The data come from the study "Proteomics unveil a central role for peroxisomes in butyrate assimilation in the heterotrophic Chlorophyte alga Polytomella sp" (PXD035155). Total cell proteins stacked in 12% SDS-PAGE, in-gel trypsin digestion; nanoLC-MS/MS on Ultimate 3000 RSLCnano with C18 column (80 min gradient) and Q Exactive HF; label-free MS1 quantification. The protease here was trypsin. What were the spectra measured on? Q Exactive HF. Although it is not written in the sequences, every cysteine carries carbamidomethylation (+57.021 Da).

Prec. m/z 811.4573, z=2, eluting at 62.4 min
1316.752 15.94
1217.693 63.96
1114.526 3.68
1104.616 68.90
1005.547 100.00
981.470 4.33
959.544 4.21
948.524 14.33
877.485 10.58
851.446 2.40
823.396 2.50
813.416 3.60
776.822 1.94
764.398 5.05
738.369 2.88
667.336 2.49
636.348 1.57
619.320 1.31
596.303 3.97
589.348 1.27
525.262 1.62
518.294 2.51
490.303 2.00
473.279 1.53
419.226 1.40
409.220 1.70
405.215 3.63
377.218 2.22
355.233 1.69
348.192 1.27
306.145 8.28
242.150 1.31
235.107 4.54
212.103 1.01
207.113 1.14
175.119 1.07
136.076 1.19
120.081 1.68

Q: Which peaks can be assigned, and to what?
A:
- 175.119: y1 +R
- 409.220: y3 +FS
- 636.348: y5 +NI
- 764.398: y6 +Q
- 877.485: y7 +L
- 948.524: y8 +A
- 1005.547: y9 +G
- 1104.616: y10 +V
- 1217.693: y11 +L
- 1316.752: y12 +V
- 235.107: b2 +YA
- 306.145: b3 +A
- 405.215: b4 +V
- 518.294: b5 +L
- 619.320: y5-NH3
- 207.113: a2
- 377.218: a4
- 490.303: a5
- 242.150: internal-LQ
- 348.192: internal-IFS
- 355.233: internal-AAVL
- 120.081: imm(F)
- 136.076: imm(Y)

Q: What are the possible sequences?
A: YAAVLVGALQNIFSR
Confidence: 99%

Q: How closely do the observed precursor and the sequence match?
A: The deviation from the calculated m/z of 811.4567 is +0.8 ppm.

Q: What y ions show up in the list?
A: y1, y3, y5, y6, y7, y8, y9, y10, y11 and y12.

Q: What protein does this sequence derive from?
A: ADP,ATP carrier protein (PPAR00522_LOCUS7774, A0A7S0UWW6, Polytomella parva), residues 464 to 478; number of other genes with the same peptide: 1.